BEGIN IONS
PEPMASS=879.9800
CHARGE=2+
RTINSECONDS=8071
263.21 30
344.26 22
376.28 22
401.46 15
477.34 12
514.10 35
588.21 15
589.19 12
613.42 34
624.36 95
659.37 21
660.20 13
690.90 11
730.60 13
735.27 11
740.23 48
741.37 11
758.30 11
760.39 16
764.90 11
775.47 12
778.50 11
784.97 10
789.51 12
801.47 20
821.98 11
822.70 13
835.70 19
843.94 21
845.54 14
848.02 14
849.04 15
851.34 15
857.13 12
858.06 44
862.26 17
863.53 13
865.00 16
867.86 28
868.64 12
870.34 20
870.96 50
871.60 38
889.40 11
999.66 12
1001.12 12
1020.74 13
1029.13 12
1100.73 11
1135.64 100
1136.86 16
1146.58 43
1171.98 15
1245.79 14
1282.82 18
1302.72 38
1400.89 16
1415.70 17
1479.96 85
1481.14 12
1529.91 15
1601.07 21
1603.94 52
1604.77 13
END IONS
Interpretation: (tmt)-NLGVFEMDFTK(tmt)
Chance of being right: 0.99
PTMs: a TMT 6/10/11-plex tag on the N-terminus and a TMT 6/10/11-plex tag on K11; Calculated mass: 1757.9428 Da; Mass error: +1.5 ppm; Matched intensity: 40%; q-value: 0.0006; Protein: Highly reducing polyketide synthase sdnO (PAPYR_8743, A0ABQ8UFG9); Protein's organism: Paratrimastix pyriformis; Specificity: one end was not made by the enzyme
Peak assignments: b1 = 344.26 | y1 = 376.28 | y2 = 477.34 | b3 = 514.10 | b4 = 613.42 | y3 = 624.36 | b5 = 760.39 | y5 = 870.34 | parent-H2O++ = 870.96 | b6 = 889.40 | y6 = 999.66 | b7 = 1020.74 | b8 = 1135.64 | y7 = 1146.58 | y8 = 1245.79 | b9 = 1282.82 | y9 = 1302.72 | y10 = 1415.70

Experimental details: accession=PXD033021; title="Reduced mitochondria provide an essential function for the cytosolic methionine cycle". The sample originates from Paratrimastix pyriformis. Digested with trypsin. How were the spectra acquired? On Orbitrap Fusion, using CID. Expect fragment mass errors of up to 0.5 m/z.